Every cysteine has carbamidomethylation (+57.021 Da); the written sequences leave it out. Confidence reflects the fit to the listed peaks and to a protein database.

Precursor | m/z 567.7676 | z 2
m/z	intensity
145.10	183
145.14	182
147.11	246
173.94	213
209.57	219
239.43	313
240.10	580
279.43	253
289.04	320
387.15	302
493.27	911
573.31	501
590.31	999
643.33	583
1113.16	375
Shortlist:
1) EQEGTPSASTK: 90%
Mods: none
Formula: C45H75N13O21
Calculated monoisotopic mass: 1133.5200 Da
Share of listed intensity explained: 49%
Cleavages seen: 4 of 10
Protein: Caskin-2 (CASKIN2, Q8WXE0)
Stretches of unproven order: E1-E3, G4-T5, S7-T10
Annotation: [(147.11, "y1"), (240.10, "b2-H2O"), (387.15, "b3"), (493.27, "y5"), (590.31, "y6")]

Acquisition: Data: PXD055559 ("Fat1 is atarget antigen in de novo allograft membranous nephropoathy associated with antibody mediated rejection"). The sample was prepared from Homo sapiens. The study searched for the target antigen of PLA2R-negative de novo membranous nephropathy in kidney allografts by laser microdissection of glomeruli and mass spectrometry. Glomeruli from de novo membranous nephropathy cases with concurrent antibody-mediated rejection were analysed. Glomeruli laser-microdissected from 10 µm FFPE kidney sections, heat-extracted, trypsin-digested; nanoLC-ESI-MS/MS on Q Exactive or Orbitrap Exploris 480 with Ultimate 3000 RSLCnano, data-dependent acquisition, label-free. Experimental condition: material: kidney allograft glomeruli (laser-microdissected, FFPE). Proteolysis was carried out with trypsin.